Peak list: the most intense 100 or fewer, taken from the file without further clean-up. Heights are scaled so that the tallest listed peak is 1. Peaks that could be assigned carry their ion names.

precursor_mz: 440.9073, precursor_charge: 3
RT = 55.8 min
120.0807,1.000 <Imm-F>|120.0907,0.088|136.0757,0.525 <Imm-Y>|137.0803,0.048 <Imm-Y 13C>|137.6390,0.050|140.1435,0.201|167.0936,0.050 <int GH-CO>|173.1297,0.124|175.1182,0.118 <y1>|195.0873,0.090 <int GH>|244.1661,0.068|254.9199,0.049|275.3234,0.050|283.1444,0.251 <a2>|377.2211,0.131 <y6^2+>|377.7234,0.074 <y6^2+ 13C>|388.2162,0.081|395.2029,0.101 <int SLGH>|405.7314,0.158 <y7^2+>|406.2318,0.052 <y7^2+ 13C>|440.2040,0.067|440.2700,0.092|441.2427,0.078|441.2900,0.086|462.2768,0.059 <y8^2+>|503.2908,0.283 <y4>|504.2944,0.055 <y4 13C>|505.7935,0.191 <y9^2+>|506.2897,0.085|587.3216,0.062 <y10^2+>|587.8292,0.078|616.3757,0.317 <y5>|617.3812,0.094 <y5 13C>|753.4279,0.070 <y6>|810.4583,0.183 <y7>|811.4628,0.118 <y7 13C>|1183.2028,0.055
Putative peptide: FYSLGHLSIQR
Confidence: very high, 99%
Modified residues: none | Chemical formula: C61H93N17O16 | Calculated monoisotopic mass: 1319.6986 Da | Precursor error: +1.1 ppm | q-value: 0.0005 | Protein's organism: Homo sapiens | Measured neutral mass: 1319.700 Da

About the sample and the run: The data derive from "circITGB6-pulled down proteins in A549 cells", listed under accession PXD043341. Species: Homo sapiens. Sample conditions: strain: A549; material: cell lysate pull-down eluate. The sample was digested using trypsin. Instrument: Q Exactive (fragmentation by HCD).